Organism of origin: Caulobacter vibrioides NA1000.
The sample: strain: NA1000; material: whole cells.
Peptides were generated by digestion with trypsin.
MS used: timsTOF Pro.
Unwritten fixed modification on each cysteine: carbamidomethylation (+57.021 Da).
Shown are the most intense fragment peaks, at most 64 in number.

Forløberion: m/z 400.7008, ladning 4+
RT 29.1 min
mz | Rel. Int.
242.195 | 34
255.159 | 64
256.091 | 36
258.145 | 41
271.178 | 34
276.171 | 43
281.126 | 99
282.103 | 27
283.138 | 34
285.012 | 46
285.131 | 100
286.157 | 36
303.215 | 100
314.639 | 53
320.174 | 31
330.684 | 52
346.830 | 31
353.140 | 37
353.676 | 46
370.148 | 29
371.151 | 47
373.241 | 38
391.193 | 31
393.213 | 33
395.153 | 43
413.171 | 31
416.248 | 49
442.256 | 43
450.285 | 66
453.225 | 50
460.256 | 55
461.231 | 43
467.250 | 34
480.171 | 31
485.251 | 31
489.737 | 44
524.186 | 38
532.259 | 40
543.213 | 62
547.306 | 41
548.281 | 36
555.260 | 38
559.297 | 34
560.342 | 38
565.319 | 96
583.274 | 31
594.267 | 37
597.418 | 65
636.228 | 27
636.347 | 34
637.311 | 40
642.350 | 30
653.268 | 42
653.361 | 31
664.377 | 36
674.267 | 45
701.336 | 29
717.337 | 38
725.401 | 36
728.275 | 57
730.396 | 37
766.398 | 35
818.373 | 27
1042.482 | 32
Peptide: FKFHGMSEADFKR
ID confidence: 90%
Mods: none
Formula: C73H106N20O19S
Share of listed intensity explained: 13%
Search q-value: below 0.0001
Source protein: Ubiquinol oxidase subunit 2 (qoxA, A0A0H3C994)
Explained peaks: y2 303.22 | y3 450.29 | b2 276.17 | y4-18 547.31 | y4-17 548.28 | y5 636.35 | b7-17 818.37